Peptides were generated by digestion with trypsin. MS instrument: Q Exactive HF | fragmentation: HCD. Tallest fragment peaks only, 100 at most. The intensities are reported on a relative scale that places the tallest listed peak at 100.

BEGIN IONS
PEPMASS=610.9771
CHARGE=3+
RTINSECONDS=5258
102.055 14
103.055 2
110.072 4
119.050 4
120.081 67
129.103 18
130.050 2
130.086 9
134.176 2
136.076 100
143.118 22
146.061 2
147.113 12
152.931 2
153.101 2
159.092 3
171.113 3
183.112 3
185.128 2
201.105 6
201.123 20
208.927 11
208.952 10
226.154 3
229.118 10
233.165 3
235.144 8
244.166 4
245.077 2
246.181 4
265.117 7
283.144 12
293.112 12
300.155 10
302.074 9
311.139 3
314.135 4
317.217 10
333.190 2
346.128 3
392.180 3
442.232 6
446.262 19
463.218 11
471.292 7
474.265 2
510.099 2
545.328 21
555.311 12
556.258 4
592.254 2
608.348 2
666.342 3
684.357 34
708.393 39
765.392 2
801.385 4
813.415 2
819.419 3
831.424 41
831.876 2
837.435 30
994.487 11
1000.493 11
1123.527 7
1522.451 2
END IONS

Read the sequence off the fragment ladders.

From precursor m/z 610.9771 and charge 3+, the neutral mass comes to 1829.909 Da.

Take water plus a proton (19.018) as the start and read the y series from the C-terminus:
y1 147.113: +128.095 = K
y2 246.181: +99.068 = V
y3 317.217: +71.036 = A
y4 446.262: +129.045 = E
y5 545.328: +99.066 = V
y6 708.393: +163.065 = Y
y7 837.435: +129.042 = E
y8 1000.493: +163.058 = Y
MH+ minus the last y ion: 830.42 = an unassigned stretch

For the b series, read from the N-terminus and start from a proton (1.007):
b2 226.154: +225.147 = a gap that could be K + P
b4 442.232: +216.078 = a gap that could be D + T, or E + S
b5 555.311: +113.079 = L/I
b6 684.357: +129.046 = E
b7 831.424: +147.067 = F
b8 994.487: +163.063 = Y
b9 1123.527: +129.040 = E

Result: (225.147 Da)(216.078 Da)LEFYEYVEAVK, incomplete where a mass is shown. Any L could be I.

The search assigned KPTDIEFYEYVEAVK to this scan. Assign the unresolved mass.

225.147 = KP (calculated 225.148)
216.078 = TD (calculated 216.075)
Calculated mass 1829.909 Da; observed 1829.909 Da.

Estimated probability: 0.99
Peak identities: y1 +K = 147.113 | y2 +V = 246.181 | y3 +A = 317.217 | y4 +E = 446.262 | y5 +V = 545.328 | y6 +Y = 708.393 | y7 +E = 837.435 | y8 +Y = 1000.493 | b2 +KP = 226.154 | b4 +TD = 442.232 | b5 +I = 555.311 | b6 +E = 684.357 | b7 +F = 831.424 | b8 +Y = 994.487 | b9 +E = 1123.527 | y1-H2O = 129.103 | y1-NH3 = 130.086 | y7-H2O = 819.419 | b6-H2O = 666.342 | b7-H2O = 813.415 | int(AV-CO) = 143.118 | int(AV) = 171.113 | int(DI-CO) = 201.123 | int(DI) = 229.118 | int(YE-CO) = 265.117 | int(FY-CO) = 283.144 | int(YE) = 293.112 | int(VEA) = 300.155 | int(FY) = 311.139 | int(PTD) = 314.135 | int(EYV) = 392.180 | int(YVEA) = 463.218 | int(PTDIE) = 556.258 | Imm-E = 102.055 | Imm-F = 120.081 | Imm-Y = 136.076